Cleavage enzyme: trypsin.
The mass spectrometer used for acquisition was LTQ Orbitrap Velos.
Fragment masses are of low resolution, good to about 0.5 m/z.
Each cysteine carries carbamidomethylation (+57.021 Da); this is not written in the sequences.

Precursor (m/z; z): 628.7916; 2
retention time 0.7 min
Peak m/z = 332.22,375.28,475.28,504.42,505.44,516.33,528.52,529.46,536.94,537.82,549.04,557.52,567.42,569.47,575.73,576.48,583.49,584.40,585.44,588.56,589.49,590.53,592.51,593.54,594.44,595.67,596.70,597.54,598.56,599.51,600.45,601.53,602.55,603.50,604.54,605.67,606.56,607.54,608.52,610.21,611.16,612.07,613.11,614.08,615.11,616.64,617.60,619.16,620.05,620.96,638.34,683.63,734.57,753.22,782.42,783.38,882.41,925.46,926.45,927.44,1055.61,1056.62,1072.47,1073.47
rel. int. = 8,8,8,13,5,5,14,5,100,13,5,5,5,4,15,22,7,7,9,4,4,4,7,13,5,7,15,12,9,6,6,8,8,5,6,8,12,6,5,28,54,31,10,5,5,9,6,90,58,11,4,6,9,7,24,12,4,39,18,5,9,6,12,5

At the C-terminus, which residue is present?
Arginine [R].

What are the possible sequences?
1) ALM(ox)E(me)YDESLR (prob. 0.90)

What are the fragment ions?
ion	m/z
y3	375.28
y4	504.42
y6	782.42
y7	925.46
y8	1072.47
y8++	536.94
y9++	593.54
b3	332.22
b4	475.28
b5	638.34
b6	753.22
b7	882.41
y4 iso1	505.44
y6 iso1	783.38
y7 iso1	926.45
y8 iso1	1073.47

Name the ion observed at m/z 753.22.
The peak at m/z 753.22 is the ion b6, which here means the first 6 residues (ALMEYD), charge 1+.